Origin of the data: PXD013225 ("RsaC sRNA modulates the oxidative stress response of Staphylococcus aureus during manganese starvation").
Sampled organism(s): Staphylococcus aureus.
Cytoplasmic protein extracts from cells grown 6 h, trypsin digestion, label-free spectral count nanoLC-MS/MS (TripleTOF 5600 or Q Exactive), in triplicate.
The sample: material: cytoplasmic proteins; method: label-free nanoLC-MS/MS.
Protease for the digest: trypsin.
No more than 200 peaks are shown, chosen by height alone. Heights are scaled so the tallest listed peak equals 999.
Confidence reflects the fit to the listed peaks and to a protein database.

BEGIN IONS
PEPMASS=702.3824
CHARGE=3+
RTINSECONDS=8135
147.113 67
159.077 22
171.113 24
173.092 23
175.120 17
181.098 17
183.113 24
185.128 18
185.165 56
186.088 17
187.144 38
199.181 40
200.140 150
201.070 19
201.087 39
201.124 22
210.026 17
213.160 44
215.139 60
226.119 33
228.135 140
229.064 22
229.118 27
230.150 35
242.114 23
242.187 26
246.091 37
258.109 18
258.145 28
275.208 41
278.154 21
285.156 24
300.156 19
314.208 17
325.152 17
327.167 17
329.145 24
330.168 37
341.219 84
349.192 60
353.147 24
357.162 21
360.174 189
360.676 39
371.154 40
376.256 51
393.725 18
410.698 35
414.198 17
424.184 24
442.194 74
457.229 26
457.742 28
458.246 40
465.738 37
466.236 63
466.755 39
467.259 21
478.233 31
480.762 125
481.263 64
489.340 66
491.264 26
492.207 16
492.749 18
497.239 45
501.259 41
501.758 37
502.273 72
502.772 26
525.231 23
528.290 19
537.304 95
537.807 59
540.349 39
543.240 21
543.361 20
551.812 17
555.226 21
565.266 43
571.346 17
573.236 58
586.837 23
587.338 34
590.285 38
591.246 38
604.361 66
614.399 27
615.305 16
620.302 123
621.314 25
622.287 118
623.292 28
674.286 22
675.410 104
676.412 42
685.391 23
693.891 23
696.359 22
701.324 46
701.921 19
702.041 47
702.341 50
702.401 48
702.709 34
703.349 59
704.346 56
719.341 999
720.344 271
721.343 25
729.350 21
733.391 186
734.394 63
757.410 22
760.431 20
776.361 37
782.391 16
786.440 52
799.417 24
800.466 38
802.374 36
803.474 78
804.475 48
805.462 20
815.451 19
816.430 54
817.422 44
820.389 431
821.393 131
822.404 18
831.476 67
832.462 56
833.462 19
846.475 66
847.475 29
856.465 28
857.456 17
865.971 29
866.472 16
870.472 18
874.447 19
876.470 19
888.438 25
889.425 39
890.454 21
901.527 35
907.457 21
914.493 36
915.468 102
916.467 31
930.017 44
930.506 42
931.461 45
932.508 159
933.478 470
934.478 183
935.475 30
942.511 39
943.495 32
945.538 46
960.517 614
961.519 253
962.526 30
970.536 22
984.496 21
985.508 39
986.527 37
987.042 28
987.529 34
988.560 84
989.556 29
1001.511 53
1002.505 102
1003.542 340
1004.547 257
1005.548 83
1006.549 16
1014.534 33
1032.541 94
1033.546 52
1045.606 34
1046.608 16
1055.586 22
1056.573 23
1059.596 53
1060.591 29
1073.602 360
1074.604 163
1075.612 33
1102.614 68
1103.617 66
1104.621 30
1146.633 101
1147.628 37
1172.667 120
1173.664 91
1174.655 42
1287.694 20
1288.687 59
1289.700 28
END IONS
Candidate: NLLKAYGAELVLTPGSEAMK
Conf.: secure, 99%
Lower-ranked matches: none in contention
Mods: none; Calculated mass: 2104.1238 Da; Share of listed intensity explained: 57%; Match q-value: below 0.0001; Protein match: Cysteine synthase (cysK, P63870); Residues: 106-125; Organism: Staphylococcus aureus; Residues whose order the peaks leave open: N1-L2, K4-A5, Y6-G7
Identified fragments:
mz,ion
147.113,y1+
278.154,y2+
349.192,y3+
478.233,y4+
565.266,y5+
622.287,y6+
719.341,y7+
360.174,y7++
820.389,y8+
410.698,y8++
933.478,y9+
1032.541,y10+
228.135,b2+
341.219,b3+
540.349,b5+
760.431,b7+
831.476,b8+
960.517,b9+
480.762,b9++
1073.602,b10+
537.304,b10++
1172.667,b11+
586.837,b11++
914.493,b18++
802.374,y8-H2O+
915.468,y9-H2O+
1014.534,y10-H2O+
874.447,y17-NH3++
930.506,y18-H2O++
987.042,y19-H2O++
942.511,b9-H2O+
943.495,b9-NH3+
1055.586,b10-H2O+
1056.573,b10-NH3+
870.472,b17-NH3++
200.140,a2+
803.474,a8+
1045.606,a10+
173.092,AE-CO internal
185.165,LV-CO internal
187.144,LT-CO internal
201.087,AE internal
213.160,LV internal
215.139,LT internal
242.114,PGS internal
242.187,LK internal
258.109,GAE internal
314.208,VLT internal
371.154,PGSE internal
442.194,PGSEA internal
573.236,PGSEAM internal
360.676,y7++ iso1
481.263,b9++ iso1
537.807,b10++ iso1
587.338,b11++ iso1
623.292,y6+ iso1
720.344,y7+ iso1
721.343,y7+ iso2
804.475,a8+ iso1
821.393,y8+ iso1
916.467,y9-H2O+ iso1
934.478,y9+ iso1
935.475,y9+ iso2
961.519,b9+ iso1
962.526,b9+ iso2
1033.546,y10+ iso1
1046.608,a10+ iso1
1074.604,b10+ iso1
1075.612,b10+ iso2
1173.664,b11+ iso1
Likely interfering peptide: MNKTDLINAVAEQADLTKK (3+), giving b2+ 246.091, y2+ 275.208, y3+ 376.256, y4+ 489.340, y6+ 675.410, b6+ 703.349, b7+ 816.430, y8+ 932.508, b9+ 1001.511, y9+ 1003.542, y10+ 1102.614, y12+ 1287.694